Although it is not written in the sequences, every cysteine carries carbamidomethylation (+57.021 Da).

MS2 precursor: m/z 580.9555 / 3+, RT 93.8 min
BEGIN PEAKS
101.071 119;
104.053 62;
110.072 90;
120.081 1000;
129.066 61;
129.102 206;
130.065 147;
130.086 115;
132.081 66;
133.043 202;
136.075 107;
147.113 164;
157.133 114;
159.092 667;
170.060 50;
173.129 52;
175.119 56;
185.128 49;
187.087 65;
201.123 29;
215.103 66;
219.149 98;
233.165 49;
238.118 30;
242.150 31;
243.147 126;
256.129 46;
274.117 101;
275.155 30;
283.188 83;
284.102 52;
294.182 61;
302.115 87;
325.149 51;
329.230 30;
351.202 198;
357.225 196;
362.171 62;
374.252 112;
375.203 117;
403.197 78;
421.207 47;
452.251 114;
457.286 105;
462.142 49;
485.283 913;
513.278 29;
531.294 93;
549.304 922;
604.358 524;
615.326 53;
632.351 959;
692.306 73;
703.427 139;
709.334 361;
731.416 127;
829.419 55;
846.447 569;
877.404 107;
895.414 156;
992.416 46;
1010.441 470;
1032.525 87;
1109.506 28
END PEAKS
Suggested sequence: RSIQFVDWCPTGFK [near certain, 99%]
PTMs: only the fixed ones
Elemental formula: C80H117N21O21S
Monoisotopic mass: 1739.8454 Da
Mass error: -0.4 ppm
Bonds covered: 11 of 13
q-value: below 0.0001
Observed mass: 1739.845 Da
Order taken from the database: R1-I3
Fragment ions:
101.071 → immonium Q
120.081 → immonium F
129.102 → y1-18
130.086 → y1-17
133.043 → immonium C(cam)
147.113 → y1
159.092 → immonium W
173.129 → int(SI-28)
201.123 → int(SI)
215.103 → int(VD)
238.118 → int(PTG-18)
242.150 → int(IQ)
243.147 → b4(2+)
256.129 → int(PTG)
274.117 → int(DW-28)
275.155 → y5(2+)
294.182 → y2
302.115 → int(DW)
329.230 → a3
351.202 → y3
357.225 → b3
362.171 → int(FVD)
375.203 → int(QFV)
403.197 → int(PTGF)
452.251 → y4
457.286 → a4
462.142 → int(DWC)
485.283 → b4
531.294 → y5-18
549.304 → y5
604.358 → a5
615.326 → b5-17
632.351 → b5
692.306 → y6-17
703.427 → a6
709.334 → y6
731.416 → b6
829.419 → b7-17
846.447 → b7
877.404 → y7-18
895.414 → y7
1010.441 → y8
1032.525 → b8
1109.506 → y9

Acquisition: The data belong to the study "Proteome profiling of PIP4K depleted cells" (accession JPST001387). The sample derives from Homo sapiens. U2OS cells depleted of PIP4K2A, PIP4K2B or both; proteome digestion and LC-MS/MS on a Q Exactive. The sample was digested using trypsin. Instrument: Q Exactive.